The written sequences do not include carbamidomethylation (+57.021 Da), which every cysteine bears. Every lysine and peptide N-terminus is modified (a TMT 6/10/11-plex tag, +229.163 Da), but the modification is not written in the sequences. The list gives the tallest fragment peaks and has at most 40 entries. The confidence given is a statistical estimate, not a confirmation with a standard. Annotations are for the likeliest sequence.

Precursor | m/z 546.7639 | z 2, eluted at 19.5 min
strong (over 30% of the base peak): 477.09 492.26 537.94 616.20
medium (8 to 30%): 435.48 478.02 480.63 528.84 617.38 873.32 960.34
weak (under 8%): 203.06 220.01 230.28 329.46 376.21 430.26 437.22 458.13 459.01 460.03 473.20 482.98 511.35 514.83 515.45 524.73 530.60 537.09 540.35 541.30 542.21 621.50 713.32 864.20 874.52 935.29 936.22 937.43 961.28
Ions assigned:
ion	m/z
y(2) +SN	220.01
y(4) +PC	477.09
b(2) +VT	430.26
b(4) +DA	616.20
b(5) +P	713.32
b(6) +C	873.32
b(7) +S	960.34
y(2)-NH3	203.06
y(4)-NH3	460.03
precursor-H2O++	537.94
y(4) isotope	478.02
b(4) isotope	617.38
b(7) isotope	961.28
Suggested sequence: VTDAPCSN
Confidence: 0.99
Error: +1.1 ppm; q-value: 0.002; Specificity: one end was not made by the enzyme; Residues whose order the peaks leave open: V1-T2, D3-A4

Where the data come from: The study covers Homo sapiens and Mus musculus. Recorded for this sample: material: hippocampus; tmt channels: Ubqln2 knockout and wild type littermates mixed; method: TMT10-plex SPS-MS3, Orbitrap Fusion; fraction: 7. Enzymatic digestion was performed using trypsin. Peptides were fragmented with CID. Fragment masses are of low resolution, good to about 0.5 m/z.